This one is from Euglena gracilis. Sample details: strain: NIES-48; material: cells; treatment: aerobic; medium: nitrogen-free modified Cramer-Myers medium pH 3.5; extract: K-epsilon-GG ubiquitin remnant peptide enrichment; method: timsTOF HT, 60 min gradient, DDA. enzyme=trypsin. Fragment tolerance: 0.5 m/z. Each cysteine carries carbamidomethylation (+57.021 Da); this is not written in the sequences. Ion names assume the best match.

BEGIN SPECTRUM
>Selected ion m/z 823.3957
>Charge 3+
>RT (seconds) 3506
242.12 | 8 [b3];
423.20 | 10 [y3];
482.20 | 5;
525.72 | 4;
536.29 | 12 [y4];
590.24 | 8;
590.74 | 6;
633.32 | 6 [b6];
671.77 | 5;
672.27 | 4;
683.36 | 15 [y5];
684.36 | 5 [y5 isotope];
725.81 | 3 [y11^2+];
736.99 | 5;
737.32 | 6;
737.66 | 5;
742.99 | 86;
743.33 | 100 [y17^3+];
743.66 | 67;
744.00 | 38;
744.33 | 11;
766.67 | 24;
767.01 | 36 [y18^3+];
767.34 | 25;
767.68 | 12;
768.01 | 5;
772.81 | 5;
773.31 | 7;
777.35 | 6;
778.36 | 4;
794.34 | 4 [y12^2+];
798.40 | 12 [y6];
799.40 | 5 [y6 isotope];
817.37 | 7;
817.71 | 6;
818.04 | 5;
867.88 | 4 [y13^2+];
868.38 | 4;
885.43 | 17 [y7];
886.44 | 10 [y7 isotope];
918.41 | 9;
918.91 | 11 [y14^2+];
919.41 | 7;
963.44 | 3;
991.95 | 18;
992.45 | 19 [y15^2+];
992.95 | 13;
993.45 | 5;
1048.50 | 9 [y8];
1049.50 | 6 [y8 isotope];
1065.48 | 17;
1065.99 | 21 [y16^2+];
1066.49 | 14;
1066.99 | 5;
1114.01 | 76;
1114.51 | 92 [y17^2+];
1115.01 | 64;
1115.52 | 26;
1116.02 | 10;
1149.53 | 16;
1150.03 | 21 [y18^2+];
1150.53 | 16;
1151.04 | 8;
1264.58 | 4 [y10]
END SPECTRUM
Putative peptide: GLAPFFTFHWSEYSDFLTFR
Certainty: confident
From protein: Photosystem I P700 chlorophyll a apoprotein A1 (psaA, P19430); Stretches of unproven order: G1-L2, S11-E12, T18-R20